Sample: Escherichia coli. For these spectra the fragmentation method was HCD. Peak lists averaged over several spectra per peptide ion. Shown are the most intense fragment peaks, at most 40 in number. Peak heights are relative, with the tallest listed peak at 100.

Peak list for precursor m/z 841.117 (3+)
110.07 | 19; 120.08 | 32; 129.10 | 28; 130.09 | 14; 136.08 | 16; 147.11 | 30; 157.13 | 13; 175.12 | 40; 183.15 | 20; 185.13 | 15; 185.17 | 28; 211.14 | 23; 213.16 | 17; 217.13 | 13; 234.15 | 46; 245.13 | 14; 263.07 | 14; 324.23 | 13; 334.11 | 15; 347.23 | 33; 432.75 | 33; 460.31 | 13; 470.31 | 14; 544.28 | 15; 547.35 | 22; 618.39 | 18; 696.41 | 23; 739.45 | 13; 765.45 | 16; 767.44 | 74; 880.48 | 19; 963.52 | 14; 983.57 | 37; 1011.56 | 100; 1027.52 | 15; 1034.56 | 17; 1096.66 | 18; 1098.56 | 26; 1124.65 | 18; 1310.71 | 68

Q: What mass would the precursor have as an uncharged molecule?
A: 2520.329 Da, the result of (m/z minus 1.00728) times 3.

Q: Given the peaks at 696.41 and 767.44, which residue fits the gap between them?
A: A residue mass of 71.04, that of alanine (A), matches the observed gap of 71.03.

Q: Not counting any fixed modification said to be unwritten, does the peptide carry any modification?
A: Yes, oxidation on M15.

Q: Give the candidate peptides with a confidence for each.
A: VLTRPEAPFLADLAM(ox)DFASILSK [very strong]

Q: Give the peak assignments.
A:
- imm(F), 120.08
- y1-H2O, 129.10
- y1-NH3, 130.09
- y1, 147.11
- int(LA-CO), 157.13
- int(LA), 185.13
- a2, 185.17
- b2, 213.16
- int(PF-CO), 217.13
- y2, 234.15
- int(PF), 245.13
- int(M(ox)D), 263.07
- int(AM(ox)D), 334.11
- y3, 347.23
- b8++, 432.75
- y4, 460.31
- b4, 470.31
- int(PFLAD), 544.28
- y5, 547.35
- y6, 618.39
- b6, 696.41
- a7, 739.45
- y7, 765.45
- b7, 767.44
- y8, 880.48
- y9-CH4SO, 963.52
- a9, 983.57
- b9, 1011.56
- y9, 1027.52
- y10-CH4SO, 1034.56
- a10, 1096.66
- y10, 1098.56
- b10, 1124.65
- b12, 1310.71

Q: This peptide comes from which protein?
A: Dipeptide-binding protein (dppA, P23847), residues 166 to 188.

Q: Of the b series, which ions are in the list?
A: b2, b4, b6, b7, b8, b9, b10 and b12.

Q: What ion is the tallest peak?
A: m/z 1011.56 = b9; the first 9 residues (VLTRPEAPF), charge 1+.

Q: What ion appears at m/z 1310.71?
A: At m/z 1310.71 the ion is b12, which denotes the first 12 residues (VLTRPEAPFLAD), charge 1+.